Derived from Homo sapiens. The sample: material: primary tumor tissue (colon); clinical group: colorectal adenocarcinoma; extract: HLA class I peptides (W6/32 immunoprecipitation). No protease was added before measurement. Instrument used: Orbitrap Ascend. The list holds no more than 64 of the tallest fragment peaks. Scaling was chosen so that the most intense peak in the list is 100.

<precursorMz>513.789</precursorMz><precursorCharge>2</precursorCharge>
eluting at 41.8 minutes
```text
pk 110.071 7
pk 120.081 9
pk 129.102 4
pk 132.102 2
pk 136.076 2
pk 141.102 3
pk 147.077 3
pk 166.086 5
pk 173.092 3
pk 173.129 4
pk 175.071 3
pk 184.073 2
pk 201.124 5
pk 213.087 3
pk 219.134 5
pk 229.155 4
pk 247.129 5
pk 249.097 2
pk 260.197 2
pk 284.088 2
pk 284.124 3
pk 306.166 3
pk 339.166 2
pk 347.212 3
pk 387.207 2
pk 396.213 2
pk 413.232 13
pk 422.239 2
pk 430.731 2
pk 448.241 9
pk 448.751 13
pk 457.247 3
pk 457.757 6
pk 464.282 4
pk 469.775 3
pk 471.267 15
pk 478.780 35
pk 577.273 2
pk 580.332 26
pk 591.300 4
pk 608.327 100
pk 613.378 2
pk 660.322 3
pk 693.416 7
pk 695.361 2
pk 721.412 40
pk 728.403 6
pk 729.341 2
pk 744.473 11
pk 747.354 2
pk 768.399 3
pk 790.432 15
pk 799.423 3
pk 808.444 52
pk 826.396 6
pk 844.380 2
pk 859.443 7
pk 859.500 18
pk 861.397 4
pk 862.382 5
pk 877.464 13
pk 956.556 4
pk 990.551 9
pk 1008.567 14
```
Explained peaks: 132.10 is y1+ +L | 219.13 is y2+ +S | 306.17 is y3+ +S | 471.27 is b4+ | 608.33 is b5+ +H | 721.41 is b6+ +I | 808.44 is b7+ +S | 448.24 is b8++ +S | 201.12 is y2-H2O+ | 591.30 is b5-NH3+ | 790.43 is b7-H2O+ | 396.21 is b7-NH3++ | 877.46 is b8-H2O+ | 580.33 is a5+ | 693.42 is a6+ | 147.08 is SS-CO internal | 175.07 is SS internal | 110.07 is imm H
Match: RLSNHISSL (prob. 0.50); alternatively LSRNHLSSI (prob. 0.40)
The fragments do not clearly separate these candidates.
Likely co-fragmented peptide: APDSQRLKL, charge 2, m/z 514.30; its peaks: 260.20 is y2+ | 284.12 is b3+ | 744.47 is y6+ | 768.40 is b7+ | 859.50 is y7+ | 956.56 is y8+